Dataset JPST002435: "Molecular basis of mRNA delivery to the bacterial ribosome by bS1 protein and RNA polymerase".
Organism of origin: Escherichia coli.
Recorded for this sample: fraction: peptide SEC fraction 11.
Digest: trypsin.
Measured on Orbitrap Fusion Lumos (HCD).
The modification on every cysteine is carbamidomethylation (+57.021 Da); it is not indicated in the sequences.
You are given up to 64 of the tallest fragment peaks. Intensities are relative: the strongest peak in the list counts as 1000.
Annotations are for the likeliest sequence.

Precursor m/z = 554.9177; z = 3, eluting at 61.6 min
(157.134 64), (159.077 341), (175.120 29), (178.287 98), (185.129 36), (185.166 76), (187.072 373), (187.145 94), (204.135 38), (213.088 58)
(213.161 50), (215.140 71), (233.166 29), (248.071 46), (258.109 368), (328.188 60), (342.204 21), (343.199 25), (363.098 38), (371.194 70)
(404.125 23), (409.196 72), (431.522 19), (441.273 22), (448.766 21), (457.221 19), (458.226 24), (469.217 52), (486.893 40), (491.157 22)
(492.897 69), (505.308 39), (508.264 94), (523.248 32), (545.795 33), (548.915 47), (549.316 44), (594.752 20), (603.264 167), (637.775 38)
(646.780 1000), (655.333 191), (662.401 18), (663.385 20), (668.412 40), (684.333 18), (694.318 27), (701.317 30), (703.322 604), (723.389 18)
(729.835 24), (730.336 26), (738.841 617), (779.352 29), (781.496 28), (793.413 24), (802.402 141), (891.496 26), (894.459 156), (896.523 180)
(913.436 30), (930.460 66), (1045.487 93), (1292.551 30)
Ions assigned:
- 157.134: internal AL-CO
- 159.077: a2
- 175.120: y1
- 185.129: internal AL
- 187.072: b2
- 248.071: internal SC
- 258.109: b3
- 343.199: a4
- 363.098: internal SCD
- 371.194: b4
- 404.125: internal CDQ
- 409.196: y3
- 457.221: y7-NH3++
- 458.226: b5
- 469.217: y11+++
- 491.157: internal SCDQ
- 492.897: y12+++
- 508.264: y4
- 523.248: y8++
- 548.915: precursor-H2O+++
- 594.752: y9-NH3++
- 603.264: y9++
- 637.775: y10-H2O++
- 646.780: y10++
- 655.333: y5
- 694.318: y11-H2O++
- 703.322: y11++
- 729.835: y12-H2O++
- 730.336: y12-H2O++ isotope
- 738.841: y12++
- 802.402: y6
- 913.436: y7-NH3
- 930.460: y7
- 1045.487: y8
- 1292.551: y10
Sequences that fit: {"DAALSCDQFFVN(-nh3)HR": "70%", "something unlisted": "30%"}